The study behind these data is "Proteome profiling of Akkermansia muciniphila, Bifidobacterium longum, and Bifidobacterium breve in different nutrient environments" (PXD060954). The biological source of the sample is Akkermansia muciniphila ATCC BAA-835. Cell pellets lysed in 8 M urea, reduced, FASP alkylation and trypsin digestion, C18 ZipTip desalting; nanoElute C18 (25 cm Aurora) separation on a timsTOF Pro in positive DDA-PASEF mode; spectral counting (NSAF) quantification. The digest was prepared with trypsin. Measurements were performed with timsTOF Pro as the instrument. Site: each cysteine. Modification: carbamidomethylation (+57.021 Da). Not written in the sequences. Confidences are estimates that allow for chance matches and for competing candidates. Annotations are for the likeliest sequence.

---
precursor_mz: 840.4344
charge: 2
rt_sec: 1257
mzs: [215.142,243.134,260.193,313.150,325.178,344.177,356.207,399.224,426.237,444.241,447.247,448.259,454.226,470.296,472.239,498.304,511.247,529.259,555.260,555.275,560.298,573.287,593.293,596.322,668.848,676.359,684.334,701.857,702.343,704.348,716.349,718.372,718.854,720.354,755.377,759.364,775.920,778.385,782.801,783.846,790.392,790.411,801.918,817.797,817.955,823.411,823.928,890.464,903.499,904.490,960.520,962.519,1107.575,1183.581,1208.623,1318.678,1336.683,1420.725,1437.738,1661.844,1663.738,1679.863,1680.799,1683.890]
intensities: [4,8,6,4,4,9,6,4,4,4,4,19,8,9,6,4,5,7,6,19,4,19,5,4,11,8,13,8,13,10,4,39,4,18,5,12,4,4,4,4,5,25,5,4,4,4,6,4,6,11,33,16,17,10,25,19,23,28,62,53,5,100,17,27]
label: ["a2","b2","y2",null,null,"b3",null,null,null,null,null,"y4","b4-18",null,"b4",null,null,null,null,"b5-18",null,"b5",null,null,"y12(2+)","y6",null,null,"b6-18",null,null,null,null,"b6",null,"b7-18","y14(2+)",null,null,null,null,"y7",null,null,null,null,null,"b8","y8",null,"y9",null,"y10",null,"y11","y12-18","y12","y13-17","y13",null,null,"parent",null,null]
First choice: EITQTFGLNEVGMIK
Match confidence: near certain
Modifications: none; Intensity explained: 60%; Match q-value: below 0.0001; Protein match: phosphoglycolate phosphatase (Amuc_0740, B2UQ41); Protein positions: 40-54; Observed mass: 1678.854 Da